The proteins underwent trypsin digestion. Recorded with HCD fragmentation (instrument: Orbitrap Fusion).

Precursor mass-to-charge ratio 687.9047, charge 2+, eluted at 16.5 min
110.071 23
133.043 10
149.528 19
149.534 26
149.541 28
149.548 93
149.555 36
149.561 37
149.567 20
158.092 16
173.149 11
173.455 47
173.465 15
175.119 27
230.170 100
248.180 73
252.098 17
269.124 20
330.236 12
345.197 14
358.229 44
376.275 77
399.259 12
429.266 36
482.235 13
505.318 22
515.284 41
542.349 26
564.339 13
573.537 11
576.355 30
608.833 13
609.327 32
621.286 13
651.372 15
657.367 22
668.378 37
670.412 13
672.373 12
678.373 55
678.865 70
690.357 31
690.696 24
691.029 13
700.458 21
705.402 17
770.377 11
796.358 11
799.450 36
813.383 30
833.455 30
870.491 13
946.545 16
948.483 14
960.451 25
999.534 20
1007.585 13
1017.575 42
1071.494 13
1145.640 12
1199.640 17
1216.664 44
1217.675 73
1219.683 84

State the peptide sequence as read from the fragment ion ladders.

The 2+ precursor ion, m/z 687.9047, has neutral mass 1373.795 Da.

y series, read from the C-terminus, starting from water plus a proton (19.018):
y1 376.275: +357.257 = K(+229.16)
y2 505.318: +129.043 = E
y3 576.355: +71.037 = A
y4 705.402: +129.047 = E
y5 833.455: +128.053 = Q
y6 946.545: +113.090 = L/I
y7 1017.575: +71.030 = A
Last y ion to MH+: 357.23 = Q with the terminal +229.16

Take a proton (1.007) as the start and read the b series from the N-terminus:
b1 358.229: +357.222 = Q with the terminal +229.16
b2 429.266: +71.037 = A
b3 542.349: +113.083 = L/I
b4 670.412: +128.063 = Q
b5 799.450: +129.038 = E
b6 870.491: +71.041 = A
b7 999.534: +129.043 = E
The last b ion falls 357.26 short of MH+ minus water, which corresponds to K(+229.16)

The matched peptide reads (tmt)-QALQEAEK(tmt) and has a calculated mass of 1373.792 Da. Telling L from I takes more than these masses.

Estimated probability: 0.99
Peaks accounted for: 230.170 is tag ion, 376.275 is y(1), 358.229 is b(1), 1017.575 is y(7), 429.266 is b(2), 799.450 is b(5), 833.455 is y(5), 576.355 is y(3), 542.349 is b(3), 505.318 is y(2), 999.534 is b(7), 705.402 is y(4), 946.545 is y(6), 670.412 is b(4), 870.491 is b(6), 330.236 is a(1)